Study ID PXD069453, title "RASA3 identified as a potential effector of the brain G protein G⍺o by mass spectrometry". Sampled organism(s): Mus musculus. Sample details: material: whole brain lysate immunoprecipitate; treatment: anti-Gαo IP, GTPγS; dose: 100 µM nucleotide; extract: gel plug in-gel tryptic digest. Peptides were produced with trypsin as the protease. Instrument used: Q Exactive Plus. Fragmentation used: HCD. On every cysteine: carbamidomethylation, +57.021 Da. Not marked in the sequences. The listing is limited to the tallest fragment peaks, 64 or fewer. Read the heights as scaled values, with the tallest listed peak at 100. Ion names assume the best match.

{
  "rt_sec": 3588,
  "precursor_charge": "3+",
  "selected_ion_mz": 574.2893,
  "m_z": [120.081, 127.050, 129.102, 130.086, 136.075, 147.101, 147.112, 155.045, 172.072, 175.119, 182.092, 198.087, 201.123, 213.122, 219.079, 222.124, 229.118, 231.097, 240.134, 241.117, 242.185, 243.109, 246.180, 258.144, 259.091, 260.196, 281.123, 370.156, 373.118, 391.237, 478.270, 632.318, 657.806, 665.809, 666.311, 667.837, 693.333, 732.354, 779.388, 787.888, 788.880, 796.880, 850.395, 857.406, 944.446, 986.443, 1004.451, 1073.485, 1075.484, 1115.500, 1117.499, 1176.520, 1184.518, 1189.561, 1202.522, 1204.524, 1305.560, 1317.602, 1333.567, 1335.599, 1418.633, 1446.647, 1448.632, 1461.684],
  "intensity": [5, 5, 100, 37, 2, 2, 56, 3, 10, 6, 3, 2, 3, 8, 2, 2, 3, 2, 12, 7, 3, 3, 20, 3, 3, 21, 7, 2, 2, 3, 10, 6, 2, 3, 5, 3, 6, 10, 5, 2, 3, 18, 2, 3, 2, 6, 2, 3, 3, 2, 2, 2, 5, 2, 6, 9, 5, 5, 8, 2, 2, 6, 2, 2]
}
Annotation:
m/z 147.112: y1
m/z 260.196: y2
m/z 391.237: y3
m/z 478.270: y4
m/z 850.395: y7
m/z 632.318: y11^2+
m/z 667.837: y12^2+
m/z 732.354: y13^2+
m/z 796.880: y14^2+
m/z 258.144: b2
m/z 665.809: b12^2+
m/z 1461.684: b13
m/z 787.888: b14^2+
m/z 129.102: y1-H2O
m/z 130.086: y1-NH3
m/z 242.185: y2-H2O
m/z 240.134: b2-H2O
m/z 241.117: b2-NH3
m/z 370.156: b3-NH3
Best candidate: KEEAGSLRNEESMLK (99%)
Mods: none; Monoisotopic mass: 1719.8461 Da; Precursor error: -0.0 ppm; Backbone bonds with an ion: 9 of 14; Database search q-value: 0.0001; Protein match: G protein-regulated inducer of neurite outgrowth 1 (Gprin1, Q3UNH4); Protein's organism: Mus musculus; Precursor neutral mass: 1719.846 Da; Order taken from the database: G5-R8, N9-E11